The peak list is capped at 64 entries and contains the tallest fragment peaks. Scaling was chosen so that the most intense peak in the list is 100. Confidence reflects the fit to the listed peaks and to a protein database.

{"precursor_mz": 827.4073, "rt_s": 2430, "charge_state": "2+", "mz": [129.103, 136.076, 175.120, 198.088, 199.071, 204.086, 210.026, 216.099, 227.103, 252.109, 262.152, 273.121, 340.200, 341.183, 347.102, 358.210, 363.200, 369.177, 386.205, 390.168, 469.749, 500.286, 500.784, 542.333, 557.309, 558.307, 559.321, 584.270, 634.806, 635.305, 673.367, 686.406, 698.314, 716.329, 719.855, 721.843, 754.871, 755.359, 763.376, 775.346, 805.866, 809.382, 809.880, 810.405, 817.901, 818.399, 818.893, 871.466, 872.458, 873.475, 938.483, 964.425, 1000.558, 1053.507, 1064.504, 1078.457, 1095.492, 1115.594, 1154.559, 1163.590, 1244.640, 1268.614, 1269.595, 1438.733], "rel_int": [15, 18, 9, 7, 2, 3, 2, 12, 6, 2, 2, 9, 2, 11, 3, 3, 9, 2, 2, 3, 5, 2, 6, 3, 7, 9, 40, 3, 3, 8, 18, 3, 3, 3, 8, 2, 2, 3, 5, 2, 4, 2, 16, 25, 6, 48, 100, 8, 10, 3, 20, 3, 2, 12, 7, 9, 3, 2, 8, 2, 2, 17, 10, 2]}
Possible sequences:
- QSGINTDGAHNPVTSR 0.99
Theoretical neutral mass: 1652.7867 Da
Mass error: +8.1 ppm
Intensity explained: 64%
Backbone bonds with an ion: 12 of 15
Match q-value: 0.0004
Organism: Nematostella vectensis
Peak assignments: 175.120: y1; 198.088: b2-H2O; 199.071: b2-NH3; 216.099: b2; 252.109: internal HN; 262.152: y2; 273.121: b3; 358.210: a4; 363.200: y3; 369.177: b4-NH3; 386.205: b4; 469.749: y9(2+); 559.321: y5; 584.270: b6-NH3; 634.806: y12(2+); 673.367: y6; 698.314: b7-H2O; 716.329: b7; 719.855: y14(2+); 754.871: y15-NH3(2+); 763.376: y15(2+); 818.399: prec-H2O(2+); 818.893: prec-NH3(2+); 938.483: y9; 964.425: b10-NH3; 1053.507: y10; 1078.457: b11-NH3; 1095.492: b11; 1154.559: y11; 1268.614: y12

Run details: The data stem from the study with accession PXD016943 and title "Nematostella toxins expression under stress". The material is from Nematostella vectensis. Experimental condition: material: whole polyps (3 females pooled); strain: North Carolina population; treatment: control (20 °C, normal conditions). The digesting enzyme was trypsin. Precursors were fragmented using HCD; instrument: Q Exactive.